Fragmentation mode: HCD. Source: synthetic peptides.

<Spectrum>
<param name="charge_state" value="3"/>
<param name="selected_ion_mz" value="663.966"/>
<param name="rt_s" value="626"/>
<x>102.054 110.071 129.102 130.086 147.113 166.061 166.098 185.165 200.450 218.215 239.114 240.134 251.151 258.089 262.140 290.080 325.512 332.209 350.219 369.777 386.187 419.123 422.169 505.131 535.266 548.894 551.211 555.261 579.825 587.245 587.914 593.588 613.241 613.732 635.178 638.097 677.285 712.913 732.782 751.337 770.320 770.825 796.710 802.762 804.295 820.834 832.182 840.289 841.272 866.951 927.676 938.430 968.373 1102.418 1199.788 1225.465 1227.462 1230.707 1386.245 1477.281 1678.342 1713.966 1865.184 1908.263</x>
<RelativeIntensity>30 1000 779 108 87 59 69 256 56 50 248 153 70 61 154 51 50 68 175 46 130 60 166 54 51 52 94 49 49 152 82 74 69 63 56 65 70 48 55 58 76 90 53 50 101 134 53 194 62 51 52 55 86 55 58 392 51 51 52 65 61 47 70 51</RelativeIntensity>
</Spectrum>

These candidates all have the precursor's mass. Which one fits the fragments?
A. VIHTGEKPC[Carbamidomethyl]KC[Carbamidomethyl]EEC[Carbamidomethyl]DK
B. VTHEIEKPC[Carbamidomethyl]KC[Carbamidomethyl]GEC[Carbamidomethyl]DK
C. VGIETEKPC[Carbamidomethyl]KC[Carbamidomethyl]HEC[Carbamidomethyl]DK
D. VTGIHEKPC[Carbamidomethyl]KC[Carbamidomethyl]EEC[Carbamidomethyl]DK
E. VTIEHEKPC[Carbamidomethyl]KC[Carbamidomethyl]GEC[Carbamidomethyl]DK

Answer: A
Count the b and y ions that match: 12 for A, 4 for B, 4 for C, 9 for D and 4 for E.

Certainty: near certain
Marked peaks: 147.113 is y1, 262.140 is y2, 422.169 is y3, 551.211 is y4, 840.289 is y6, 968.373 is y7, 1225.465 is y9, 613.241 is y9^2, 677.285 is y10^2, 770.320 is y12^2, 820.834 is y13^2, 350.219 is b3, 129.102 is y1-H2O, 130.086 is y1-NH3, 332.209 is b3-H2O, 185.165 is a2, 239.114 is internal HT, 251.151 is internal IH, 258.089 is internal PC[Carbamidomethyl], 290.080 is internal C[Carbamidomethyl]E, 386.187 is internal KPC[Carbamidomethyl], 419.123 is internal C[Carbamidomethyl]EE, 102.054 is E immonium, 110.071 is H immonium, 770.825 is y12^2+i